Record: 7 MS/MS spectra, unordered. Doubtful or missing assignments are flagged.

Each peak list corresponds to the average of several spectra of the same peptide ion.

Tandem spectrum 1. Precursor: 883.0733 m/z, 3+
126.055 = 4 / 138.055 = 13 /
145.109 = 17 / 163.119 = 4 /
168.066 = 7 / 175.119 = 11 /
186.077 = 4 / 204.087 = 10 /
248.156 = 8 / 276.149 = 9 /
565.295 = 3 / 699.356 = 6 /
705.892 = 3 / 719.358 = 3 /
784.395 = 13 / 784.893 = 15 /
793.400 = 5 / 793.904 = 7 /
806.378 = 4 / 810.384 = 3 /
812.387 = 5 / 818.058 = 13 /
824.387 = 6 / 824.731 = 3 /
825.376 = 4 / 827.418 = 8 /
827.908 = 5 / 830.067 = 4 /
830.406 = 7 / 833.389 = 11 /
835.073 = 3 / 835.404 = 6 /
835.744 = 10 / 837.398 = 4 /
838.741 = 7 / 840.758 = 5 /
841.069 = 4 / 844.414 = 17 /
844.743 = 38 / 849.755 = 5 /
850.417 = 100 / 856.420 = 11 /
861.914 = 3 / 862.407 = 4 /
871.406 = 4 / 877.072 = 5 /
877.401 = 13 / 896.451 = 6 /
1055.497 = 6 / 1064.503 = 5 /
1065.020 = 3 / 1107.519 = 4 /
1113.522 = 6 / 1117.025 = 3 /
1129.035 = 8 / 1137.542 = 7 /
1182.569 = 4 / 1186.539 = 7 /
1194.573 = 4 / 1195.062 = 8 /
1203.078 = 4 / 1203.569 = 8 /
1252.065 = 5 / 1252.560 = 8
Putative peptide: (+144.10)-MFGGSGTSSRPSSNRS(+79.97)YVTTSTR [tentative, 55%] or (+144.10)-MFGGSGTSSRPSS(+79.97)NRSYVTTSTR [doubtful, 10%] or (+144.10)-MFGGSGTSSRPS(+79.97)SNRSYVTTSTR [doubtful, 10%] or other [doubtful, 25%]
The doubt is over which residue is modified.
Fragment assignments, taking the likeliest candidate: 850.417: prec-H3PO4+++; 145.109: whole tag; 877.401: prec-NH3+++; 175.119: y1+; 276.149: b1+; 827.418: y7+; 248.156: a1+; 1186.539: b21++; 1137.542: b21-H3PO4++; 896.451: y8-H3PO4+; 877.072: prec-H2O+++; 862.407: b16-H3PO4++ iso1; 837.398: y14-H2O++; 719.358: y13-H3PO4++; 861.914: b16-H3PO4++; 810.384: y7-NH3+; 565.295: y5+

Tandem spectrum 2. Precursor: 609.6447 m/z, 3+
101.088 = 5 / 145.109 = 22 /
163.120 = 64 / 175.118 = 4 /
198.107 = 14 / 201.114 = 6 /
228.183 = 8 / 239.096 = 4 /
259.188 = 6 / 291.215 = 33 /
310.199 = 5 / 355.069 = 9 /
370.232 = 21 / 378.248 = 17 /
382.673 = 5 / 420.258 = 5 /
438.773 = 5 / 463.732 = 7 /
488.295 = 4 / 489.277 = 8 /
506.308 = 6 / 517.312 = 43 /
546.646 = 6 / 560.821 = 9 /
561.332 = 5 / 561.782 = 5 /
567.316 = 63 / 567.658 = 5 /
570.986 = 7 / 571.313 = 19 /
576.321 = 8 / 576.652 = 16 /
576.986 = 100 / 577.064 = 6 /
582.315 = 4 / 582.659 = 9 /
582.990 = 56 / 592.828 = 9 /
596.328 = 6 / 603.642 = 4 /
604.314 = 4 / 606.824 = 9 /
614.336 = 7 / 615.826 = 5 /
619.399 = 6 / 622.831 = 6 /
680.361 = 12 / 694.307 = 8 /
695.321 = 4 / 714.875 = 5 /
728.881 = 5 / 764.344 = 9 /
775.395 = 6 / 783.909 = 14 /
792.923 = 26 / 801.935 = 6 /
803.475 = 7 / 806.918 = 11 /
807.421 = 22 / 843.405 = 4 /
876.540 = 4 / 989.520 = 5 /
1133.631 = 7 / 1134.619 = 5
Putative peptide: (+144.10)-RS(+79.97)PEPC(+57.02)SK(+144.10)PEK(+144.10) [confident, 99%]
Calculated mass: 1825.9123 Da
Fragment assignments: 576.986: prec-H3PO4+++; 567.316: y7++; 517.312: y3+; 291.215: y1+; 145.109: whole tag; 370.232: b2-H3PO4+; 680.361: y9++; 606.824: b8-H3PO4++; 694.307: b4+; 1133.631: y7+; 622.831: y8-H2O++; 596.328: b4-H3PO4+; 438.773: y5++; 714.875: y10-H3PO4++; 420.258: y2+; 1134.619: y7+ iso1; 876.540: y5+; 603.642: prec-H2O+++; 843.405: PEPC(+57.02)SK(+144.10) internal; 695.321: b4+ iso1

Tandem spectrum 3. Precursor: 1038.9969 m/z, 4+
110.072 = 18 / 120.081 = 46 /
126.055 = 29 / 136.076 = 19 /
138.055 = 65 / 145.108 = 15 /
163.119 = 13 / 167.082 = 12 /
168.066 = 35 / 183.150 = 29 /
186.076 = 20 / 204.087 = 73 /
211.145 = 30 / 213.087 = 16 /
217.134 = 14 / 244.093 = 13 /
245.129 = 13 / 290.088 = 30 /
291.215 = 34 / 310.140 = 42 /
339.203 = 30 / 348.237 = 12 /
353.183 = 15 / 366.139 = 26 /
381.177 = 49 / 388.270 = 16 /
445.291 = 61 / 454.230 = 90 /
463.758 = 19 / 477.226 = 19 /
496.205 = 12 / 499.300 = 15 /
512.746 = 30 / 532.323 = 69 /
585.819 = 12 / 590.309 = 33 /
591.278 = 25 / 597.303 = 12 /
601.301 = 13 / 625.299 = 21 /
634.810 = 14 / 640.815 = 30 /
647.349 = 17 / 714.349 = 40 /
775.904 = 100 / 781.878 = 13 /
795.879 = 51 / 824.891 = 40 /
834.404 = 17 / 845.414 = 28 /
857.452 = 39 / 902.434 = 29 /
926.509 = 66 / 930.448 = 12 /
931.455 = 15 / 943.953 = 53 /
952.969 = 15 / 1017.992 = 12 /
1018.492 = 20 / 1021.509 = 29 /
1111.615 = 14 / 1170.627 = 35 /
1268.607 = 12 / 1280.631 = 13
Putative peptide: (+144.10)-ATC(+57.02)LPAGDHNVFYVNTFPLQDPPDAPFPS(+79.97)LDSPGK(+144.10) [confident, 98%]
Calculated mass: 4151.9584 Da
Fragment assignments: 775.904: y14-H3PO4++; 454.230: PLQD internal; 532.323: y4+; 926.509: y8-H3PO4+; 445.291: y3+; 943.953: b16-H2O++; 795.879: b13++; 381.177: PPDA internal; 120.081: Imm-F; 310.140: DPP internal; 824.891: y14++; 714.349: b12++; 1170.627: y10-H3PO4+; 291.215: y1+; 590.309: b4+; 211.145: LP internal; 640.815: b11++; 512.746: y8++; 339.203: PLQ internal; 183.150: LP-CO internal; 902.434: b15++; 845.414: b14++; 591.278: b10++; 625.299: PPDAPF internal; 477.226: b3+; 463.758: y8-H3PO4++; 136.076: Imm-Y; 110.072: Imm-H; 647.349: y5+; 213.087: DP internal; 145.108: whole tag; 217.134: FP-CO internal; 634.810: y10++; 1280.631: b11+; 245.129: FP internal; 244.093: QD internal; 1268.607: y10+; 348.237: y2+; 585.819: y10-H3PO4++; 930.448: b8+

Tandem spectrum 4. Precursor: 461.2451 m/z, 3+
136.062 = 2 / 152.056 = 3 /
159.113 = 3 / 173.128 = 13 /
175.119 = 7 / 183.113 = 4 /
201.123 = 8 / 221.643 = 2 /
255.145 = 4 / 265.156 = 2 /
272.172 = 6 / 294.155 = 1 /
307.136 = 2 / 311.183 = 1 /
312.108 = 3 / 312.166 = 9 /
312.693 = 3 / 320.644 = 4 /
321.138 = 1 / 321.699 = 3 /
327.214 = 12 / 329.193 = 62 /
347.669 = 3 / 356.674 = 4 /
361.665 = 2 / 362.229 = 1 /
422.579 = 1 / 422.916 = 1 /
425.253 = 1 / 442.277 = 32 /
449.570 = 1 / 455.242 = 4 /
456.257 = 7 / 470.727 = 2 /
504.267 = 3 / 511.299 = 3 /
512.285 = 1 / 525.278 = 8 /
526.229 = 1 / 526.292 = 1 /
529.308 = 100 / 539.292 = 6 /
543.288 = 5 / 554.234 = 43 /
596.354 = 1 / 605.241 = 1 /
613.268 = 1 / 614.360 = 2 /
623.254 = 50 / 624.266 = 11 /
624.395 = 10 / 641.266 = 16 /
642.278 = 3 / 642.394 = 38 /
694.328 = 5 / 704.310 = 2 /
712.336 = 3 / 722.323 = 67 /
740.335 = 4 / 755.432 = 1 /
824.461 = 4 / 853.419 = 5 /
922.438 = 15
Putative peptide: (+144.10)-S(+79.97)LESVLSLGPR [confident, 99%]
Calculated mass: 1380.7136 Da
Fragment assignments: 529.308: y5+; 722.323: b5-H2O+; 329.193: y3+; 623.254: b4-H2O+; 554.234: b3+; 642.394: y6+; 442.277: y4+; 641.266: b4+; 922.438: b7-H2O+; 173.128: LS-CO internal; 327.214: b2-H3PO4+; 624.266: b4-H2O+ iso1; 312.166: y3-NH3+; 201.123: LS internal; 175.119: y1+; 456.257: b3-H3PO4+; 272.172: y2+; 853.419: b6+; 543.288: b4-H3PO4+; 740.335: b5+; 183.113: LS-H2O internal; 455.242: prec-H2O+++; 255.145: y2-NH3+; 312.108: b1+; 321.699: y6++; 312.693: y6-H2O++; 712.336: a5+; 511.299: y5-H2O+; 642.278: b4+ iso1; 265.156: y5++; 221.643: y4++; 362.229: y7-H2O++; 512.285: y5-NH3+; 613.268: a4+; 311.183: y3-H2O+; 425.253: y4-NH3+

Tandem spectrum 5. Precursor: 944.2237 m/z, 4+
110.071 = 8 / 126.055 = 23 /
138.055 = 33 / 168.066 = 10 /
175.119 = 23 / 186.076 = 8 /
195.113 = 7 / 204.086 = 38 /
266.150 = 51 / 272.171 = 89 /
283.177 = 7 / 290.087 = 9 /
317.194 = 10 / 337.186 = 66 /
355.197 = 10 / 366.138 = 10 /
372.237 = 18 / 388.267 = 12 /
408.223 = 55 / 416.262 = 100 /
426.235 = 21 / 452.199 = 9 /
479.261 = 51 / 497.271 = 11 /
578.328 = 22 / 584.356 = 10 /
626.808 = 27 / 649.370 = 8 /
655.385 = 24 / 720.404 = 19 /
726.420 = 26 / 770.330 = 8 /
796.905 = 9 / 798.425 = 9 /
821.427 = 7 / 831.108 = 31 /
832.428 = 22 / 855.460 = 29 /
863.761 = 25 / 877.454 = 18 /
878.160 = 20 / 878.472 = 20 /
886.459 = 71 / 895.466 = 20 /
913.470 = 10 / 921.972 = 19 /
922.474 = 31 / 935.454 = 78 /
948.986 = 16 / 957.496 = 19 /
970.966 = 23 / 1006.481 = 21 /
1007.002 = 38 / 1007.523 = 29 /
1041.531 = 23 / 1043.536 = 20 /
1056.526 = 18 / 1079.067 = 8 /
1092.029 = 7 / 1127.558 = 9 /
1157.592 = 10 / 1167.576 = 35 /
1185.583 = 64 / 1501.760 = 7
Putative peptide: (+144.10)-ATVPAAAEGEGSPPAAAAVAAPPAAAAAEVGGGARPASS(+79.97)PR [leaning, 75%] or (+144.10)-ATVPAAAEGEGSPPAAAAVAAPPAAAAAEVGGGARPAS(+79.97)SPR [doubtful, 15%]
The doubt is over which residue is modified.
Fragment assignments, taking the likeliest candidate: 416.262: b3+; 272.171: y2+; 935.454: y20++; 886.459: y20-H3PO4++; 337.186: PPAA internal; 1185.583: b12+; 408.223: PPAAA internal; 479.261: PPAAAA internal; 266.150: PPA internal; 1167.576: b12-H2O+; 922.474: y21-H3PO4++ iso1; 855.460: b8+; 726.420: b7+; 863.761: y29+++; 655.385: b6+; 970.966: y21++; 1041.531: b10+; 175.119: y1+; 1006.481: y22++; 921.972: y21-H3PO4++; 957.496: y22-H3PO4++; 388.267: a3+; 317.194: b2+; 1157.592: a12+; 584.356: b5+; 195.113: PP internal

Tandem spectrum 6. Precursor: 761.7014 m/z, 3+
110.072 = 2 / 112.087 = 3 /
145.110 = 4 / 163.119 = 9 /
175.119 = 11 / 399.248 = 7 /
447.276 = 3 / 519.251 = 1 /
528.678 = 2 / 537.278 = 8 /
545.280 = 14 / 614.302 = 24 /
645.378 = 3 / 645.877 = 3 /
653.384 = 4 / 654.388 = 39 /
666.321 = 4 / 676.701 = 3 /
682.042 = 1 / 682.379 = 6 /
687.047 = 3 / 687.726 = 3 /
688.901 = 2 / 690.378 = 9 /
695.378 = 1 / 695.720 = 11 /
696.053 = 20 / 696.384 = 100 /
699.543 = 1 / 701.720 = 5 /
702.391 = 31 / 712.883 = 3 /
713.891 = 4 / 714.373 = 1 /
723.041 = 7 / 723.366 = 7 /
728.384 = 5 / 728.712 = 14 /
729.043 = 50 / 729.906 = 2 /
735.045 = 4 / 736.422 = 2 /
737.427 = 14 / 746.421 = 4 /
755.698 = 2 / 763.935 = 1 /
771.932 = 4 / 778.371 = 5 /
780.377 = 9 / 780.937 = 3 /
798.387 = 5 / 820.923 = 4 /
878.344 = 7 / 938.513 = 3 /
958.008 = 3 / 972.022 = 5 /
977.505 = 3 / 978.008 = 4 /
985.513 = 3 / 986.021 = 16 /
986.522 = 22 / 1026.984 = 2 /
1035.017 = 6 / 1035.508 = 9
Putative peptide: (+144.10)-ERDS(+79.97)PS(+79.97)PK(+144.10)K(+144.10)EAYQR [confident, 99%]
Calculated mass: 2282.0823 Da
Fragment assignments: 729.043: prec-H3PO4+++; 654.388: y8++; 614.302: b4-H3PO4+; 545.280: b3+; 737.427: y10-H3PO4++; 175.119: y1+; 537.278: y4+; 878.344: b6-H3PO4+; 820.923: y11-H3PO4++; 145.110: whole tag; 666.321: y5+; 645.877: y8-NH3++; 112.087: Imm-R-NH3; 938.513: y6+; 645.378: y8-H2O++; 688.901: y9-H3PO4++; 755.698: prec-H2O+++; 528.678: b7-NH3++

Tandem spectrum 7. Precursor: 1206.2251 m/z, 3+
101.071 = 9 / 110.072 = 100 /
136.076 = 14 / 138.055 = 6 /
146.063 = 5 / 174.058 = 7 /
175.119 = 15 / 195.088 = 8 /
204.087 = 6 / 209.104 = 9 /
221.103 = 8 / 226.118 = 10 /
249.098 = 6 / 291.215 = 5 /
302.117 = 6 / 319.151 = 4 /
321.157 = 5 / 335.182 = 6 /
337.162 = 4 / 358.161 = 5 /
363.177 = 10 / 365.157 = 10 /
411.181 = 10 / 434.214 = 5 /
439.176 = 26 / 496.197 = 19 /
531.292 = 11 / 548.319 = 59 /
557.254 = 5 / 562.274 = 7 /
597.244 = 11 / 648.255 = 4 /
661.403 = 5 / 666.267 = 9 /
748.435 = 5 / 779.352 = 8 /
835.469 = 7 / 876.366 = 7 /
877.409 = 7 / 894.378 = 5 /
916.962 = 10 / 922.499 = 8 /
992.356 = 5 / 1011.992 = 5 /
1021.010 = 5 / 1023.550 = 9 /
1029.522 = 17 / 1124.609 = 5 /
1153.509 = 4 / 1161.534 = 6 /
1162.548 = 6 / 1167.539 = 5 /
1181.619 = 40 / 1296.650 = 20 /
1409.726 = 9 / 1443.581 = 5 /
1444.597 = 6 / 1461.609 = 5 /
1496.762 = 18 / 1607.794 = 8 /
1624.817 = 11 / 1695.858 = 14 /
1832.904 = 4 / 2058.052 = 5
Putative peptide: (+144.10)-QHGRSLDS(+79.97)AETYSQHAQSLDGTMGSSIPLYR [tentative, 40%] or (+144.10)-QHGRS(+79.97)LDSAETYSQHAQSLDGTMGSSIPLYR [doubtful, 30%] or (+144.10)-QHGRSLDSAETYS(+79.97)QHAQSLDGTMGSSIPLYR [doubtful, 15%] or (+144.10)-QHGRSLDSAET(+79.97)YSQHAQSLDGTMGSSIPLYR [doubtful, 10%]
The doubt is over which residue is modified.
Fragment assignments, taking the likeliest candidate: 110.072: Imm-H; 548.319: y4+; 1181.619: y11+; 1296.650: y12+; 1496.762: y14+; 175.119: y1+; 1695.858: y16+; 136.076: Imm-Y; 531.292: y4-NH3+; 1624.817: y15+; 916.962: y17++; 1023.550: y9+; 101.071: Imm-Q; 209.104: HA internal; 1409.726: y13+; 1607.794: y15-NH3+; 195.088: HG internal; 835.469: y7+; 661.403: y5+; 748.435: y6+; 1011.992: b17-H3PO4++; 321.157: y2-NH3+; 1124.609: y10+; 1832.904: y17+; 337.162: QHA internal

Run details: The specimen is from Mus musculus. How were the ions fragmented? By HCD.